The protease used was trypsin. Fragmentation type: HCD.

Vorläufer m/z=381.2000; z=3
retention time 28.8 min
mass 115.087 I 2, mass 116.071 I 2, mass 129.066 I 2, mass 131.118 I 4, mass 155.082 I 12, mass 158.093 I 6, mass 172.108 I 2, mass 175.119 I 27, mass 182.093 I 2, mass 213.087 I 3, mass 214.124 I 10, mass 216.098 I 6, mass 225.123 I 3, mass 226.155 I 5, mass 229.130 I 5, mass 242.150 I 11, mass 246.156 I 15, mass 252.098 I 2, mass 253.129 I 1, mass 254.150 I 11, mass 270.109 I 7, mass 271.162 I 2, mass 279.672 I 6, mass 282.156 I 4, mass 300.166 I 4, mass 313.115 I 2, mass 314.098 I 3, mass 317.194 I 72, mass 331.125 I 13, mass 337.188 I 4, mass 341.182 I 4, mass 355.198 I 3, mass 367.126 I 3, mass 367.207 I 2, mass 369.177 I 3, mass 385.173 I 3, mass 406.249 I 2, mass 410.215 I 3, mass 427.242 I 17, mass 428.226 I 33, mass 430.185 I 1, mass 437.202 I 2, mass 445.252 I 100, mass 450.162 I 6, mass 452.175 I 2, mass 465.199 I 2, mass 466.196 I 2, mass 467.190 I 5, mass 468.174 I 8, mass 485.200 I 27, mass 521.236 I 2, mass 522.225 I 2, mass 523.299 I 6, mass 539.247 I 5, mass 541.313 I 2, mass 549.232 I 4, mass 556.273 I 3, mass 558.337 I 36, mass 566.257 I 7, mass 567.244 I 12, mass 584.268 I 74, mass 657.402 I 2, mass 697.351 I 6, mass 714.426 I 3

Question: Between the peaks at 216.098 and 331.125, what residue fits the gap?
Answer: The separation is 115.027, consistent with aspartate (D) at residue mass 115.027.

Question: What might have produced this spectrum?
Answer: TNDPGVLQAAR
Posterior probability: 90%

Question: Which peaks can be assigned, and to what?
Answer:
  155.082 int PG
  158.093 y1-NH3
  175.119 y1
  213.087 int DP
  216.098 b2
  229.130 y2-NH3
  242.150 int LQ
  246.156 y2
  254.150 int PGV
  270.109 int DPG
  271.162 y5-NH3++
  279.672 y5++
  300.166 y3-NH3
  313.115 b3-H2O
  314.098 b3-NH3
  317.194 y3
  331.125 b3
  369.177 int DPGV
  427.242 y4-H2O
  428.226 y4-NH3
  445.252 y4
  467.190 b5-H2O
  468.174 b5-NH3
  485.200 b5
  541.313 y5-NH3
  556.273 a6
  558.337 y5
  566.257 b6-H2O
  567.244 b6-NH3
  584.268 b6
  657.402 y6
  697.351 b7
  714.426 y7

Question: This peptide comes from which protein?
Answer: Cystatin-F (CST7, O76096), residues 44 to 54.

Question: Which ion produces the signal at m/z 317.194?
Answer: m/z 317.194 is assigned as y3, that is, the last 3 residues (AAR), charge 1+.